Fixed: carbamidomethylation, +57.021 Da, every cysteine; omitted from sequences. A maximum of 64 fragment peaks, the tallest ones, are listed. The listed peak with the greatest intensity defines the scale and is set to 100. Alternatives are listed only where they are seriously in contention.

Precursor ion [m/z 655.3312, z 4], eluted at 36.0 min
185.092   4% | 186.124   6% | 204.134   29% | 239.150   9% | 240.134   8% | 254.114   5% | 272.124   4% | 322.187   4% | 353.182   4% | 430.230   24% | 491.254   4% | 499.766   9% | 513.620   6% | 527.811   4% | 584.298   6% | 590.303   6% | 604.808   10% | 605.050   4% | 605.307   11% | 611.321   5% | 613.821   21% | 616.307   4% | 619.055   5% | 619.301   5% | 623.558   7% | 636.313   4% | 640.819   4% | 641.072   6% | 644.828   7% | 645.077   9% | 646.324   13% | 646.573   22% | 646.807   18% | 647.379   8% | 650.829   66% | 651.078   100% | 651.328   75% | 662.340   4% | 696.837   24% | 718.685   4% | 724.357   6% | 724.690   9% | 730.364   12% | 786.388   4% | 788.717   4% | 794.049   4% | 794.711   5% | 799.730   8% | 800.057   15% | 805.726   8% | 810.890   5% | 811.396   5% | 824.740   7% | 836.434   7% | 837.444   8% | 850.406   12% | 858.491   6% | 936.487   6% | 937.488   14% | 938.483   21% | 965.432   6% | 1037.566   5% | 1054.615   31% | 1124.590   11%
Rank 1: RPGRRPYDLDRRDDAYWPEGK
Probability correct: 90%
Other contenders: n/a
Chemical formula: C114H172N38O34
Monoisotopic mass: 2617.2898 Da
Mass error: +2.2 ppm
Cleavages seen: 9 of 20
From protein: Scaffold attachment factor B2 (SAFB2, Q14151)
Residues: 726-746
Species: Homo sapiens
Measured neutral mass: 2617.296 Da
Order not shown by the fragments: R1-D8, L9-D10, A15-Y16, P18-E19
Fragment assignments: y2-H2O at 186.124, y2 at 204.134, y4 at 430.230, b8-NH3++ at 491.254, b8++ at 499.766, b12+++ at 513.620, b14+++ at 590.303, b10-NH3++ at 605.307, b10++ at 613.821, y5 at 616.307, prec-H2O++++ at 650.829, prec-NH3++++ at 651.078, prec-NH3++++ 13C at 651.328, y11++ at 696.837, b17+++ at 730.364, b19+++ at 805.726, y13++ at 810.890, y13++ 13C at 811.396, b20+++ at 824.740, y7 at 850.406, y8 at 965.432

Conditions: Taxon: Homo sapiens. Sample conditions: strain: U2OS; treatment: hydroxyurea; time: 2 h; extract: His10-SUMO-2 conjugate purification (denaturing). Digestion: trypsin. Method used for fragmentation: HCD.